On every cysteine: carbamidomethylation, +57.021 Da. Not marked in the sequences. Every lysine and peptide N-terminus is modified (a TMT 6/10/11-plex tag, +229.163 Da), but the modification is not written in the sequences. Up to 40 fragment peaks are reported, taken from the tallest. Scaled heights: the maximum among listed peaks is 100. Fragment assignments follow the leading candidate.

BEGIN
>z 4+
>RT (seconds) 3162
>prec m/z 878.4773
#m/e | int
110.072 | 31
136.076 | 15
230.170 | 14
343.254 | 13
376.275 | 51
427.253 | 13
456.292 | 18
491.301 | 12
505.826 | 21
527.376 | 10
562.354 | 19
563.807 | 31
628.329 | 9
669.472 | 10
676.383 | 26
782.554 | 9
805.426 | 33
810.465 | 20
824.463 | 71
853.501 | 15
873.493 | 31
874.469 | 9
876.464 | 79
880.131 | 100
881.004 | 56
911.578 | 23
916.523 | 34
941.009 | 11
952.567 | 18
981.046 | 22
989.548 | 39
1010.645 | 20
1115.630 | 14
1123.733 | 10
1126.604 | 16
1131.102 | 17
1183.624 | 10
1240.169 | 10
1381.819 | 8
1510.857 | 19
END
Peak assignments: {"y1 +K": 376.275, "y8": 1183.624, "y14²⁺": 941.009, "b6": 853.501, "b7 +V": 952.567, "b8 +Y": 1115.630, "y5-NH3": 805.426, "Y immonium": 136.076, "cleaved tag": 230.170}
Rank 1: NVPEIAVYPAFEAPPQYVLPTYEM[+15.9949]AVK (0.60)

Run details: The analysed material came from Rattus norvegicus. Experimental condition: material: adenohypophysis; multiplexed conditions: negative control and GnRH (gonadorelin) treated. The digestion used trypsin. Acquired on Q Exactive HF with HCD.